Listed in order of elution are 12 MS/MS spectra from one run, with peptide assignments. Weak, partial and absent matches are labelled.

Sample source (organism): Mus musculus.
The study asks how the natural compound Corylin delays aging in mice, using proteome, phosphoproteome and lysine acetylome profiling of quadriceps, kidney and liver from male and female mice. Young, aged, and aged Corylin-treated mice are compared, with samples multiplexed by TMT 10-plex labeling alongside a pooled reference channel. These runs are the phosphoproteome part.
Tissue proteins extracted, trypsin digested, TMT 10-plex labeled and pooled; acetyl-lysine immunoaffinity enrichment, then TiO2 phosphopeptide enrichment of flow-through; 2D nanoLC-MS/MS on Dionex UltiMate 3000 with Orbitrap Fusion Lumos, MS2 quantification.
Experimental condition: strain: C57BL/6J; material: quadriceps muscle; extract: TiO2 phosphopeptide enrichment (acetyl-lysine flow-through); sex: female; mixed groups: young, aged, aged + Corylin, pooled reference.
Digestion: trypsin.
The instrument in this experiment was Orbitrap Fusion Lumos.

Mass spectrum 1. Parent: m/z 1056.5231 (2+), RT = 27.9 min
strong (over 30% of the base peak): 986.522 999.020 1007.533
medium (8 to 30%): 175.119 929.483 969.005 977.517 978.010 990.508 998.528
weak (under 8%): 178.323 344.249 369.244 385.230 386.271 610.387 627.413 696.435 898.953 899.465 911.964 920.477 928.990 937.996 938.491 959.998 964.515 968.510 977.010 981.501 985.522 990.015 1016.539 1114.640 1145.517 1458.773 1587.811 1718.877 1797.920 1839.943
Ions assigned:
175.119  y1
386.271  b1
627.413  b3
1114.640  b8
610.387  b3-NH3
696.435  b4-H2O
1839.943  b14-H3PO4
920.477  b14-H3PO4²⁺
1007.533  p-H3PO4²⁺
Peptide call: [TMT6plex]-RLQSIGTENT[Phospho]EENRR (0.65) or [TMT6plex]-RLQS[Phospho]IGTENTEENRR (0.25)
Same sequence; the site is what is uncertain.

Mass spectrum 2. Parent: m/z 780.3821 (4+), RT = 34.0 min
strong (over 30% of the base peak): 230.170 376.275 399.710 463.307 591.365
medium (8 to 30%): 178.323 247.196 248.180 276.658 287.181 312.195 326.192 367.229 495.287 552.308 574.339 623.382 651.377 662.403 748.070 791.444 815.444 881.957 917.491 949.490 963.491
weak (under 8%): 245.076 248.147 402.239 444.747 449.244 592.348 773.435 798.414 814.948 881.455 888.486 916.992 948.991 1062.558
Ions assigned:
376.275  y1
463.307  y2
591.365  y3
662.403  y4
791.444  y5
963.491  y7
1062.558  y8
367.229  b1
495.287  b2
248.147  b2²⁺
552.308  b3
276.658  b3²⁺
651.377  b4
326.192  b4²⁺
574.339  y3-NH3
287.181  y3-H2O²⁺
773.435  y5-H2O
623.382  a4
245.076  internal DE
230.170  intact tag
Peptide call: [TMT6plex]-HQGVMVGMGQK[TMT6plex]DS[Phospho]YVGDEAQSK[TMT6plex] (0.70) or [TMT6plex]-HQGVMVGMGQK[TMT6plex]DSY[Phospho]VGDEAQSK[TMT6plex] (0.20)
Same sequence; the site is what is uncertain.

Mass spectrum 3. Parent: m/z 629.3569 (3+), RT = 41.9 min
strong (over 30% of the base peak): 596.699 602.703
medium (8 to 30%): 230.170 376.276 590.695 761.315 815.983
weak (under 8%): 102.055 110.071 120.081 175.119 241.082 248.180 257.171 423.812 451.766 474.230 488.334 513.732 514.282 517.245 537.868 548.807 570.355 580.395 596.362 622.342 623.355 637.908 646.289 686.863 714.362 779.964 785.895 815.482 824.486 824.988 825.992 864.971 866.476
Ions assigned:
376.276  y1
423.812  y3²⁺
488.334  y4²⁺
537.868  y5²⁺
637.908  y7²⁺
514.282  b4-H3PO4
714.362  b6-H3PO4
596.699  p-H3PO4³⁺
623.355  p-H2O³⁺
102.055  imm. E
230.170  intact tag
Peptide call: [TMT6plex]-GSGT[Phospho]AEVELK[TMT6plex]K[TMT6plex] (0.50) or [TMT6plex]-GS[Phospho]GTAEVELK[TMT6plex]K[TMT6plex] (0.50)
Same sequence; the site is what is uncertain.
Protein's organism: Mus musculus

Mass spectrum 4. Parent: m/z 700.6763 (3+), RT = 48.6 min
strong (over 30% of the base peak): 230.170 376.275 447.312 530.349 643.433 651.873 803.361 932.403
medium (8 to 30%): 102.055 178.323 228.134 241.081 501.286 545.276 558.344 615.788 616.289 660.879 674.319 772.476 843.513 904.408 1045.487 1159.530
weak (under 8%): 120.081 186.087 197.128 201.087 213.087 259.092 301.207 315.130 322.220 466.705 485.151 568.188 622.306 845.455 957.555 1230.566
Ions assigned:
376.275  y1
447.312  y2
301.207  b1
545.276  b3
674.319  b4
803.361  b5
932.403  b6
1045.487  b7
1159.530  b8
1230.566  b9
530.349  y3-H3PO4
643.433  y4-H3PO4
322.220  y4-H3PO4²⁺
772.476  y5-H3PO4
843.513  y6-H3PO4
957.555  y7-H3PO4
904.408  a6
186.087  internal NA
201.087  internal AE
228.134  internal IN
241.081  internal EE-H2O
259.092  internal EE
315.130  internal NAE
102.055  imm. E
230.170  intact tag
Peptide call: [TMT6plex]-AEDEEEINAELT[Phospho]AK[TMT6plex] (0.99)
Modifications: a TMT 6/10/11-plex tag on the N-terminus, phosphorylation on T12 and a TMT 6/10/11-plex tag on K14; Chemical formula: C80[13C]8H145N18[15N]2O36P

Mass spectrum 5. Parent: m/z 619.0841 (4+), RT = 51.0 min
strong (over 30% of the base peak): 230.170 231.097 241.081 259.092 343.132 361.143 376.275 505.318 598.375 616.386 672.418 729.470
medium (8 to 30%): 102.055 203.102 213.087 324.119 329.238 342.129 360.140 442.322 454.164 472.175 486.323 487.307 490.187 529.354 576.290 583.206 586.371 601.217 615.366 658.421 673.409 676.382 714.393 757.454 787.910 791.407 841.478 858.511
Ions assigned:
376.275  y1
505.318  y2
676.382  y4
791.407  y5
329.238  b1
442.322  b2
529.354  b3
616.386  b4
729.470  b5
858.511  b6
672.418  b8²⁺
487.307  y2-H2O
598.375  b4-H2O
757.454  b10-H3PO4²⁺
486.323  internal QK[TMT6plex]
615.366  internal EQK[TMT6plex]
102.055  imm. E
230.170  intact tag
Peptide call: [TMT6plex]-VISSIEQK[TMT6plex]TS[Phospho]ADGNEK[TMT6plex] (0.65) or [TMT6plex]-VISSIEQK[TMT6plex]T[Phospho]SADGNEK[TMT6plex] (0.35)
Same sequence; the site is what is uncertain.
Protein's organism: Mus musculus

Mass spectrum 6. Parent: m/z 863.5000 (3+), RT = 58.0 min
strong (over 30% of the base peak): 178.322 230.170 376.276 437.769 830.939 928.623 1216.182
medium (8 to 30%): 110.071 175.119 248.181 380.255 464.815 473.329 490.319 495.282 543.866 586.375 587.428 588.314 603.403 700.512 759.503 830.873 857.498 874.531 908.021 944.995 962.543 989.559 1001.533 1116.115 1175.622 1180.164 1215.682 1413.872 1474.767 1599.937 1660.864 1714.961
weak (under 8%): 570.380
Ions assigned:
376.276  y1
490.319  y2
603.403  y3
759.503  y4
380.255  y4²⁺
874.531  y5
437.769  y5²⁺
989.559  y6
495.282  y6²⁺
1175.622  y8
588.314  y8²⁺
1474.767  y11
1660.864  y13
830.939  y13²⁺
944.995  y15²⁺
1001.533  y16²⁺
587.428  b1
700.512  b2
928.623  b4
464.815  b4²⁺
586.375  b7²⁺
1413.872  b9
1599.937  b11
1714.961  b12
857.498  p-H2O³⁺
230.170  intact tag
Peptide call: [TMT6plex]-K[TMT6plex]ILDSVGIEADDDRLNK[TMT6plex] (0.99)
Modifications: a TMT 6/10/11-plex tag on the N-terminus, a TMT 6/10/11-plex tag on K1 and a TMT 6/10/11-plex tag on K17; Chemical formula: C104[13C]12H197N26[15N]3O36; Protein's organism: Mus musculus

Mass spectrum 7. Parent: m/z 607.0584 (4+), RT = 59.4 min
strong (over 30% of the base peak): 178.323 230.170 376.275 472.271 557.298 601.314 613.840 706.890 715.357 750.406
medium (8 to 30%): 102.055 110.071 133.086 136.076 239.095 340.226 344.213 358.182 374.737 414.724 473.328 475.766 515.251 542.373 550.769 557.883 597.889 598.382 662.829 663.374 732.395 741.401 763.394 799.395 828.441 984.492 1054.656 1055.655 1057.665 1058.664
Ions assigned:
376.275  y1
340.226  y3²⁺
662.829  y8²⁺
799.395  y11²⁺
344.213  b1
472.271  b2
601.314  b3
715.357  b4
828.441  b5
374.737  y4-H3PO4²⁺
414.724  y4-H2O²⁺
475.766  y6-H3PO4²⁺
557.298  y7-H3PO4²⁺
613.840  y8-H3PO4²⁺
663.374  y9-H3PO4²⁺
706.890  y10-H3PO4²⁺
750.406  y11-H3PO4²⁺
984.492  b7-H2O
102.055  imm. E
136.076  imm. Y
230.170  intact tag
Peptide call: [TMT6plex]-NQENISSVLYSDS[Phospho]FRK[TMT6plex] (0.90) or [TMT6plex]-NQENISSVLYS[Phospho]DSFRK[TMT6plex] (0.05)
Same sequence; the site is what is uncertain.
Modifications: a TMT 6/10/11-plex tag on the N-terminus, phosphorylation on S13 and a TMT 6/10/11-plex tag on K16; Chemical formula: C97[13C]8H168N25[15N]2O36P

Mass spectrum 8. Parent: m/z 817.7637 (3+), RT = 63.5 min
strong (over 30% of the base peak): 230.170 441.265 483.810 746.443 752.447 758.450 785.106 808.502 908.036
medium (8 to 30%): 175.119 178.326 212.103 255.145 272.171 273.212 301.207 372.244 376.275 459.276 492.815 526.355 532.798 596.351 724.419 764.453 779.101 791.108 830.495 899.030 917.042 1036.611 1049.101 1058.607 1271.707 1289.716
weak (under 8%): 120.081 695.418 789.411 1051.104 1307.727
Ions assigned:
175.119  y1
272.171  y2
596.351  y5
695.418  y6
808.502  y7
1036.611  y9
301.207  b1
372.244  b2
532.798  b6²⁺
255.145  y2-NH3
1289.716  y12-H3PO4
908.036  y15-H3PO4²⁺
441.265  b3-H3PO4
483.810  b6-H3PO4²⁺
273.212  a1
785.106  p-H3PO4³⁺
212.103  internal PN
526.355  internal PAK[TMT6plex]
230.170  intact tag
Peptide call: [TMT6plex]-AAS[Phospho]PAK[TMT6plex]PSS[Phospho]LDLVPNLPR (0.70) or [TMT6plex]-AAS[Phospho]PAK[TMT6plex]PS[Phospho]SLDLVPNLPR (0.25)
Same sequence; the site is what is uncertain.
Protein's organism: Mus musculus

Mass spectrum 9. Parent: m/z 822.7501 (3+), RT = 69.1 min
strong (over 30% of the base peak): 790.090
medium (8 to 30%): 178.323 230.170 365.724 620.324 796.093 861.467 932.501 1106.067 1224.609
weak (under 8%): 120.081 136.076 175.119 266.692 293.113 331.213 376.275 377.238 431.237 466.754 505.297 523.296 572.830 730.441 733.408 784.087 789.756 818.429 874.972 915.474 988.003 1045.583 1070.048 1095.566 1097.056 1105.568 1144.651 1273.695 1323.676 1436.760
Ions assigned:
175.119  y1
266.692  y2²⁺
331.213  y3²⁺
377.238  b1
505.297  b2
620.324  b3
733.408  b4
861.467  b6
932.501  b7
1095.566  b8
1224.609  b9
1323.676  b10
1436.760  b11
730.441  y4-H3PO4
365.724  y4-H3PO4²⁺
466.754  y6-H3PO4²⁺
1045.583  y7-H3PO4
523.296  y7-H3PO4²⁺
1144.651  y8-H3PO4
572.830  y8-H3PO4²⁺
1273.695  y9-H3PO4
818.429  y13-H3PO4²⁺
874.972  y14-H3PO4²⁺
915.474  b7-NH3
790.090  p-H3PO4³⁺
293.113  internal YE
120.081  imm. F
136.076  imm. Y
230.170  intact tag
Peptide call: [TMT6plex]-FQDLGAAYEVLSDS[Phospho]EK[TMT6plex]R (0.95)
Modifications: a TMT 6/10/11-plex tag on the N-terminus, phosphorylation on S14 and a TMT 6/10/11-plex tag on K16; Chemical formula: C100[13C]8H171N24[15N]2O37P; Protein's organism: Mus musculus

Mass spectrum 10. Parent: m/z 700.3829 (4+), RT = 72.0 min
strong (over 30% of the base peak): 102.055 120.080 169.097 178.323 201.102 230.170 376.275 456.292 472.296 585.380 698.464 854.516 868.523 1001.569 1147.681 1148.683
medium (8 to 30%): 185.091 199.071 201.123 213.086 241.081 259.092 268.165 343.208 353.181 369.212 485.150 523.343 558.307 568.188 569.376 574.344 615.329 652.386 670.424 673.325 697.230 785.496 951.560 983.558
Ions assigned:
343.208  y3
456.292  y4
569.376  y5
670.424  y6
868.523  y8
472.296  b2
585.380  b3
698.464  b4
785.496  b5
1001.569  b7
951.560  y9-H3PO4
1147.681  y11-H3PO4
574.344  y11-H3PO4²⁺
854.516  b6-H2O
983.558  b7-H2O
169.097  internal PA
185.091  internal PS
201.123  internal LS
268.165  internal PAV
353.181  internal PSPA
369.212  internal PAVT
102.055  imm. E
230.170  intact tag
1148.683  y11-H3PO4 M+1
Peptide call: [TMT6plex]-ELILSSEPSPAVTPVT[Phospho]PTTLIAPR (0.98)
Modifications: a TMT 6/10/11-plex tag on the N-terminus and phosphorylation on T16; Chemical formula: C120[13C]4H210N28[15N]O41P; Protein's organism: Mus musculus

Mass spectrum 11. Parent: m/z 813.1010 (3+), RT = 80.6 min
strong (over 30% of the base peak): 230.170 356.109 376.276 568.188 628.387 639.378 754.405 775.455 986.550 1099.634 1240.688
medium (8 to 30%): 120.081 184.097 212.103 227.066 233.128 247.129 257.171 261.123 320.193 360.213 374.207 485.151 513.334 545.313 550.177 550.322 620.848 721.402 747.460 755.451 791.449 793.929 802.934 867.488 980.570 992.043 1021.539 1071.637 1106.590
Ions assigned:
376.276  y1
513.334  y2
257.171  y2²⁺
628.387  b4
775.455  b5
986.550  b7
1099.634  b8
639.378  y4-H3PO4
320.193  y4-H3PO4²⁺
754.405  y5-H3PO4
867.488  y6-H3PO4
980.570  y7-H3PO4
1240.688  y9-H3PO4
620.848  y9-H3PO4²⁺
747.460  a5
1071.637  a8
212.103  internal PN
233.128  internal PY-CO
261.123  internal PY
374.207  internal LPY
120.081  imm. F
230.170  intact tag
Peptide call: [TMT6plex]-LGLDFPNLPYLIDGS[Phospho]HK[TMT6plex] (0.99)
Modifications: a TMT 6/10/11-plex tag on the N-terminus, phosphorylation on S15 and a TMT 6/10/11-plex tag on K17; Chemical formula: C105[13C]8H176N23[15N]2O32P

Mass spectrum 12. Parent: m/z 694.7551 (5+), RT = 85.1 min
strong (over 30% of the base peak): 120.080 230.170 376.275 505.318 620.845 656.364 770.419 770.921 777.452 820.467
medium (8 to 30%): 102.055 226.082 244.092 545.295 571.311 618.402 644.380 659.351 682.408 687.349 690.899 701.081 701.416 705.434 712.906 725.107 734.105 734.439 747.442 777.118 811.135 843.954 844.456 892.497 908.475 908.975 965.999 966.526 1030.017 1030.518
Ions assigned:
376.275  y1
505.318  y2
618.402  y3
705.434  y4
966.526  y7
571.311  b5²⁺
620.845  b6²⁺
656.364  b7²⁺
712.906  b8²⁺
770.419  b9²⁺
843.954  b10²⁺
908.475  b11²⁺
1030.017  b13²⁺
226.082  internal EN-H2O
244.092  internal EN
102.055  imm. E
120.080  imm. F
230.170  intact tag
770.921  b9²⁺ M+1
844.456  b10²⁺ M+1
908.975  b11²⁺ M+1
1030.518  b13²⁺ M+1
Peptide call: [TMT6plex]-EK[TMT6plex]LC[Methylthio]YVALDFENEMATAASSSSLEK[TMT6plex] (0.99)
Modifications: a TMT 6/10/11-plex tag on the N-terminus, a TMT 6/10/11-plex tag on K2, methylthio (MMTS) blocking on C4 and a TMT 6/10/11-plex tag on K25; Chemical formula: C142[13C]12H248N31[15N]3O49S3